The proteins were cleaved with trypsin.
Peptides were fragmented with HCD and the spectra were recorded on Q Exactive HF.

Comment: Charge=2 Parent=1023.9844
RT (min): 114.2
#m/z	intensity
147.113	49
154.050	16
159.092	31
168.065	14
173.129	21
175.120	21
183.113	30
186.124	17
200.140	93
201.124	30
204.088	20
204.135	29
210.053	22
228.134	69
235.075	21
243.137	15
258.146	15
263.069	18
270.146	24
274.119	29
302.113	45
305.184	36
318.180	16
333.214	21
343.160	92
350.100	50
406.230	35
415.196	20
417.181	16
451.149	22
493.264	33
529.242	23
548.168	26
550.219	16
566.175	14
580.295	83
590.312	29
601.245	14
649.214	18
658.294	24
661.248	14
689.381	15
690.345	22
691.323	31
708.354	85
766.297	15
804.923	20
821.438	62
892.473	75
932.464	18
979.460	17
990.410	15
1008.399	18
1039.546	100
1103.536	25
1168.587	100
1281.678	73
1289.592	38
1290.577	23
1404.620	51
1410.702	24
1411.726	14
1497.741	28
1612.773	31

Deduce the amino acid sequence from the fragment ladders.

Neutral precursor mass: 2045.954 Da, from m/z 1023.9844 at charge 2+.

y ladder, starting at 19.018 for water plus a proton, read from the C-terminus:
y1 147.113: +128.095 = K
y2 204.135: +57.022 = G
y3 305.184: +101.049 = T
y4 406.230: +101.046 = T
y5 493.264: +87.034 = S
y6 580.295: +87.031 = S
y7 708.354: +128.059 = Q
y8 821.438: +113.084 = L/I
y9 892.473: +71.035 = A
y10 1039.546: +147.073 = F
y11 1168.587: +129.041 = E
y12 1281.678: +113.091 = L/I
y13 1410.702: +129.024 = E
y14 1497.741: +87.039 = S
y15 1612.773: +115.032 = D
Interval from the last y ion to the full peptide (MH+): 434.19 = unidentified residues

b ions: N-terminus first, starting mass one proton (1.007):
b2 201.124: +200.117 = possibly L/I + S, or T + V (order not shown)
b ion 550.219: +349.095 = unidentified residues
b ion 766.297: +216.078 = possibly D + T, or E + S (order not shown)

Joining the ladders at b 201.124 and y 1612.773: 234.07 = possibly M(+15.99) + S (order not shown)

Reading, N- to C-terminus: [200.117 Da][234.07 Da]DSELEFALQSSTTGK (unresolved stretches are given as masses). Leu and Ile weigh the same, so both are written L.

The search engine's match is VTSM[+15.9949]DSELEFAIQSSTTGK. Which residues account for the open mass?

Gap 200.117 -> VT (200.116)
Gap 234.07 -> SM[+15.9949] (234.067)
Total: 2045.946 Da calculated, 2045.954 Da from the precursor.

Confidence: 99%
Explained peaks: 147.113 y1, 204.135 y2, 305.184 y3, 406.230 y4, 493.264 y5, 580.295 y6, 708.354 y7, 821.438 y8, 892.473 y9, 1039.546 y10, 1168.587 y11, 1281.678 y12, 1410.702 y13, 1497.741 y14, 1612.773 y15, 201.124 b2, 550.219 b5, 766.297 b7, 186.124 y2-H2O, 690.345 y7-H2O, 691.323 y7-NH3, 183.113 b2-H2O, 270.146 b3-H2O, 417.181 b4-H2O, 990.410 b9-H2O, 173.129 a2, 235.075 int(SM[+15.9949]), 243.137 int(EL), 263.069 int(M[+15.9949]D), 350.100 int(SM[+15.9949]D), 451.149 int(TSM[+15.9949]D)